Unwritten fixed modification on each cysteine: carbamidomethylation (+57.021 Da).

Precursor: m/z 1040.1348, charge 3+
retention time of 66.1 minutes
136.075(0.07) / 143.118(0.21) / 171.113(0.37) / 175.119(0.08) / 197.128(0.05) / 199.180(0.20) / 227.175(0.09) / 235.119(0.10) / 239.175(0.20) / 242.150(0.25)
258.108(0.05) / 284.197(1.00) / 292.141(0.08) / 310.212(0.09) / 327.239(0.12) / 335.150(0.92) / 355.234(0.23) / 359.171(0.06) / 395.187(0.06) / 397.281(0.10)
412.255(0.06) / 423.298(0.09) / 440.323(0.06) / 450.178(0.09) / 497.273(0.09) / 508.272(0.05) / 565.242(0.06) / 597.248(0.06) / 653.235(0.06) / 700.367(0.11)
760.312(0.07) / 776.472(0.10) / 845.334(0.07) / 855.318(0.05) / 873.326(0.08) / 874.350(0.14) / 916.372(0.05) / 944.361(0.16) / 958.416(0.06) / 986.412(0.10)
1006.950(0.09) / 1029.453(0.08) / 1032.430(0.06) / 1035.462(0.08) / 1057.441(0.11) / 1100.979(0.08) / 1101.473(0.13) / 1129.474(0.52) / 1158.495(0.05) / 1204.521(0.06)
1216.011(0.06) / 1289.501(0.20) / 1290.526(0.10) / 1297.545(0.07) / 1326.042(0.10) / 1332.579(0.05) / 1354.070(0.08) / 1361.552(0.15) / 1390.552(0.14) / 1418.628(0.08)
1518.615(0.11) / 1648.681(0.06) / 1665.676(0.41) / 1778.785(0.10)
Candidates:
* GLLIAGYDDMGPHIFQTCPSANYFDCR	0.99
PTMs: only the fixed ones; Chemical formula: C137H200N36O42S3; Precursor mass error: +1.4 ppm; Explained intensity: 74%; Protein match: Proteasome subunit alpha type-1 (PSMA1, P25786); Protein positions: 131-157; Protein's organism: Homo sapiens; Observed mass: 3117.383 Da
Labelled peaks: immonium Y 136.075 | a2 143.118 | b2 171.113 | y1 175.119 | int(LL-28) 199.180 | int(LL) 227.175 | int(PH) 235.119 | int(IAG) 242.150 | b3 284.197 | int(GPH) 292.141 | y2 335.150 | int(LIAG) 355.234 | b4 397.281 | y3 450.178 | y9^2+ 565.242 | y4 597.248 | y5 760.312 | y6 874.350 | y15^2+ 958.416 | y16^2+ 1006.950 | y8 1032.430 | y17^2+ 1035.462 | y18^2+ 1100.979 | y18^2+ isotope 1101.473 | y9 1129.474 | y19^2+ 1158.495 | y20^2+ 1216.011 | y10 1289.501 | y21^2+ 1297.545 | y22^2+ 1326.042 | y23^2+ 1361.552 | y11 1390.552 | y12 1518.615 | y13-17 1648.681 | y13 1665.676 | y14 1778.785

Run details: Organism of origin: Homo sapiens. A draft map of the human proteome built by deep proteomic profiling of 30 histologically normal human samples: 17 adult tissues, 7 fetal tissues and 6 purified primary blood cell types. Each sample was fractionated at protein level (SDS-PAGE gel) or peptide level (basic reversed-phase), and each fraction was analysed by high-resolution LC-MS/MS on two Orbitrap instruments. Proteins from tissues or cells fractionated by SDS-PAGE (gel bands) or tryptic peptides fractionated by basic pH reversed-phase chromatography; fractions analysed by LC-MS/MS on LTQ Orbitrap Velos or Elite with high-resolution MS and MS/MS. Sample conditions: clinical group: histologically normal; time: adult; material: monocytes; extract: basic reversed-phase peptide fractionation; method: basic reversed-phase fractionation, LTQ Orbitrap Elite; fraction: 03. Ions fragmented via HCD.